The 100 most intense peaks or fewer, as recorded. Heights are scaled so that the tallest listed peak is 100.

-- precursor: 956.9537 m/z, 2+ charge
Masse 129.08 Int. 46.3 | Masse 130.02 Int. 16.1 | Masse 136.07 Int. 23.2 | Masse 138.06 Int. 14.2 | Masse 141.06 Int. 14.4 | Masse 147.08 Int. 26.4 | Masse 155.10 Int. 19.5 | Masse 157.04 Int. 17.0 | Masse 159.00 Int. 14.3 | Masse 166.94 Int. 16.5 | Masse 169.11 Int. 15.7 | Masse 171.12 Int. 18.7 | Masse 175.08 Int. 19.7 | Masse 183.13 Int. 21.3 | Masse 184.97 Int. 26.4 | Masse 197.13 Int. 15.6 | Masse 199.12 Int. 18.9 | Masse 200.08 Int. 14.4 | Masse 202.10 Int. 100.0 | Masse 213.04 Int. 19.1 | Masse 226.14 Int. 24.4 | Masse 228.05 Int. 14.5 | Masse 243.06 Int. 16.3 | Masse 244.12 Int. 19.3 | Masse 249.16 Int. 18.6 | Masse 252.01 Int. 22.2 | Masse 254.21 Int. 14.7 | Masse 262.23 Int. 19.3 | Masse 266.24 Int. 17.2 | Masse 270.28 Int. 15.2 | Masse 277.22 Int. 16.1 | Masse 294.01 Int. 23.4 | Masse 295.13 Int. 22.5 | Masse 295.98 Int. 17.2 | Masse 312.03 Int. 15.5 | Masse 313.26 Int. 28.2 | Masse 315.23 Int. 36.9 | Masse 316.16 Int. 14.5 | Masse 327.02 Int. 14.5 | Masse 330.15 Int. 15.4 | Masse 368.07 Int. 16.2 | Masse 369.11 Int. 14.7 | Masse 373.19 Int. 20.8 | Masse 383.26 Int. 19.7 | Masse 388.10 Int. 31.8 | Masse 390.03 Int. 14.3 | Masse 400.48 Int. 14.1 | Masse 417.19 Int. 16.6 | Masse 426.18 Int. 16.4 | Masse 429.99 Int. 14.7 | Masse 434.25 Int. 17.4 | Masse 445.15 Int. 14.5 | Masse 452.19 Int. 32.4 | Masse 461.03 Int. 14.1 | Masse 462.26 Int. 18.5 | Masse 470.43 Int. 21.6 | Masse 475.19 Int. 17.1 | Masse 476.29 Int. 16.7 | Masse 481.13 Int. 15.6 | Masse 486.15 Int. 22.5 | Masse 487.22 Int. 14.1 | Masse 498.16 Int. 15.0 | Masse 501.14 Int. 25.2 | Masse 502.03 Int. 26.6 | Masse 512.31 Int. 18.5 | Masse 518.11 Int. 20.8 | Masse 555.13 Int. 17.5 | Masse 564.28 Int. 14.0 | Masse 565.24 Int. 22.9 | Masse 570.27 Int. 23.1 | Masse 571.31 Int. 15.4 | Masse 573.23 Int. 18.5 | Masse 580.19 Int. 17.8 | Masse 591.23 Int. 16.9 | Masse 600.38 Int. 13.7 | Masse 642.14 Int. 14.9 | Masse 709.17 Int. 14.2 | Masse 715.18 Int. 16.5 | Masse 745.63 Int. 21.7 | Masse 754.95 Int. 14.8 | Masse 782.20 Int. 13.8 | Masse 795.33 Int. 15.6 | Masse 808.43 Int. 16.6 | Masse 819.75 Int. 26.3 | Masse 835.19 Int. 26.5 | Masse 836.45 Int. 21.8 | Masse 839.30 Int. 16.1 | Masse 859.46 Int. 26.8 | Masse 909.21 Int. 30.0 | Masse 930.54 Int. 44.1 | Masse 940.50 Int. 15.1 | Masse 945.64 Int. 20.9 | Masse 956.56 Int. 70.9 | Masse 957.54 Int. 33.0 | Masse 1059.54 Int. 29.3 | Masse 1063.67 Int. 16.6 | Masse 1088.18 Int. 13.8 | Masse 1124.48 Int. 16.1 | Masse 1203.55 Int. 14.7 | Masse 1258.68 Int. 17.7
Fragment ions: 129.08 (y1-18), 147.08 (y1), 184.97 (b2-17), 202.10 (b2), 294.01 (y2), 315.23 (b3), 434.25 (a4), 445.15 (b4-17), 452.19 (y4), 462.26 (b4 or y9^2+), 565.24 (y5), 573.23 (b5-18), 591.23 (b5), 808.43 (y8)
Peptide matches:
* SNIFEAQEADSGVLGTM[+15.9949]K (99%)
PTMs: oxidation on M17
Mass error: +2.3 ppm
Backbone bonds with an ion: 8 of 17
Taxon: Mus musculus

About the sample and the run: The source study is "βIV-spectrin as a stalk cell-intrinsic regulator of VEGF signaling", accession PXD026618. The sample was prepared from Mus musculus. The mass spectrometer was Orbitrap Fusion Lumos. Expect fragment mass errors of up to 0.5 m/z.